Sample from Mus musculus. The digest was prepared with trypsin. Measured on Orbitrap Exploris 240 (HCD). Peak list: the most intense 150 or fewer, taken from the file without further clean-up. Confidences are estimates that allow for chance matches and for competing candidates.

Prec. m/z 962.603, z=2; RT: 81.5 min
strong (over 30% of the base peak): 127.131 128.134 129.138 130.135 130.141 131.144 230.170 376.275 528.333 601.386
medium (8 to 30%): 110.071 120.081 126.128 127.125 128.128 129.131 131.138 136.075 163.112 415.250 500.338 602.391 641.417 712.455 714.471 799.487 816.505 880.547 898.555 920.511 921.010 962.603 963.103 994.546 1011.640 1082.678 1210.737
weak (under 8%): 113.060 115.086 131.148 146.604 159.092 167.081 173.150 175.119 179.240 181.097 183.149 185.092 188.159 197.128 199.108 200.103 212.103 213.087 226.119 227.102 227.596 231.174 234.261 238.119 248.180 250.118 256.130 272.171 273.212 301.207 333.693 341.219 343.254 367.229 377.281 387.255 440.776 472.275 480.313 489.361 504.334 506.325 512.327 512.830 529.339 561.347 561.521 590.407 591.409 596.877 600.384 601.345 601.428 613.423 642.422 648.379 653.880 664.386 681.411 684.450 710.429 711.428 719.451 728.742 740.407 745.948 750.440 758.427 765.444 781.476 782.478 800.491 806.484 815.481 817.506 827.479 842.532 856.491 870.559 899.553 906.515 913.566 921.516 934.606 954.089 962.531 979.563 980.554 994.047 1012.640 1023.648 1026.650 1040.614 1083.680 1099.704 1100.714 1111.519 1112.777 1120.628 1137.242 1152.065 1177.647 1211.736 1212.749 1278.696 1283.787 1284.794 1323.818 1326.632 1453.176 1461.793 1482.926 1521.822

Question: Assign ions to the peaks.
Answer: tag reporter = 126.128 | tag reporter = 127.125 | tag reporter = 127.131 | tag reporter = 128.128 | tag reporter = 128.134 | tag reporter = 129.131 | tag reporter = 129.138 | tag reporter = 130.135 | tag reporter = 130.141 | tag reporter = 131.138 | tag reporter = 131.144 | tag reporter = 131.148 | int. AQ = 200.103 | int. PQ = 226.119 | cleaved tag = 230.170 | cleaved tag isotope = 231.174 | a1 = 273.212 | b1 = 301.207 | int. NLI = 341.219 | y1 = 376.275 | y1 isotope = 377.281 | a2 = 387.255 | b2 = 415.250 | a3 = 500.338 | y2 = 504.334 | b3 = 528.333 | b3 isotope = 529.339 | y3 = 601.386 | y3 isotope = 602.391 | a4 = 613.423 | b4 = 641.417 | b4 isotope = 642.422 | b5 = 712.455 | y4 = 714.471 | b6-H2O = 781.476 | b6-H2O isotope = 782.478 | b6 = 799.487 | b6 isotope = 800.491 | y5 = 842.532 | a7 = 870.559 | b7-H2O = 880.547 | b7 = 898.555 | b7 isotope = 899.553 | y6 = 913.566 | precursor-NH3++ = 954.089 | precursor++ = 962.603 | precursor++ isotope = 963.103 | b8 = 1011.640 | b8 isotope = 1012.640 | y7 = 1026.650 | b9 = 1082.678 | b9 isotope = 1083.680 | b10 = 1210.737 | b10 isotope = 1211.736 | b10 2nd isotope = 1212.749 | y10 = 1283.787 | y10 isotope = 1284.794 | b11 = 1323.818

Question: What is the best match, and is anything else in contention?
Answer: [+229.1629]-ANLIASVLAQIPQK[+229.1629]
Confidence: 99%

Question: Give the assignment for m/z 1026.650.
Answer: The peak at m/z 1026.650 is assigned to y7, which represents the last 7 residues (LAQIPQK), charge 1+.